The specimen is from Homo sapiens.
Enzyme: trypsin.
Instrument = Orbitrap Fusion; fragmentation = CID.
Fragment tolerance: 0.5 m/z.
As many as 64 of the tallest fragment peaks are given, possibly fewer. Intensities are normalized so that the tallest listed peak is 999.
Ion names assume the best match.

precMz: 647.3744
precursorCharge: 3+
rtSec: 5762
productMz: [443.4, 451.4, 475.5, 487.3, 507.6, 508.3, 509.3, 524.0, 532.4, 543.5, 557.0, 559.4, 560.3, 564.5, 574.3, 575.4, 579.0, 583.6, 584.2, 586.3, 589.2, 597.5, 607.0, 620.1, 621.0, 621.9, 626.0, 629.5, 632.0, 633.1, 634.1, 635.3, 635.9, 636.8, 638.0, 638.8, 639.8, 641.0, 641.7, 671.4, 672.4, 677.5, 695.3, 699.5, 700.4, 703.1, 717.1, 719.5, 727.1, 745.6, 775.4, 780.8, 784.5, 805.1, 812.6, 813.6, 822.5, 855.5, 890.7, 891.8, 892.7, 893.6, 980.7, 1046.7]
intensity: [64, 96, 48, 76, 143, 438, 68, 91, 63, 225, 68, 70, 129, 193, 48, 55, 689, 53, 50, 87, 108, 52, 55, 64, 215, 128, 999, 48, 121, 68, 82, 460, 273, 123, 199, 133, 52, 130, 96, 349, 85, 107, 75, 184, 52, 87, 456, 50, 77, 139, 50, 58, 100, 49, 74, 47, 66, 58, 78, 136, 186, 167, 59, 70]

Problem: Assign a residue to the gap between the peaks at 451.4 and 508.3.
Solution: The gap comes to 56.9. The residue that fits is glycine (G), residue mass 57.0.

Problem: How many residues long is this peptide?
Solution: Length: 13 residues.

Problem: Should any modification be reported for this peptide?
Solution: Yes (a TMTpro tag on the N-terminus and a TMTpro tag on K13).

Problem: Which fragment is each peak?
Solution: 451.4 y1, 508.3 y2, 671.4 y3, 784.5 y4, 855.5 y5, 564.5 b3, 443.4 b6++, 543.5 b8++, 579.0 b9++, 717.1 b11++, 745.6 b12++, 635.3 b4 or b10++, 641.7 precursor-H2O+++, 509.3 y2 13C, 672.4 y3 13C

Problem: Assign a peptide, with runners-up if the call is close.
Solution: (+304.21)-TGTALHEAALYGK(+304.21)
Assignment confidence: 99%

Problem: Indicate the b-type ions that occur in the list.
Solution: b3, b6, b8, b9, b11 and b12.

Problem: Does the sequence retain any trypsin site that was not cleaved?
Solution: Zero.

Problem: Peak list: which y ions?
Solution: y1, y2, y3, y4 and y5.

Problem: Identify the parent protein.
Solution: Caskin-2 (CASKIN2, Q8WXE0), residues 221 to 233.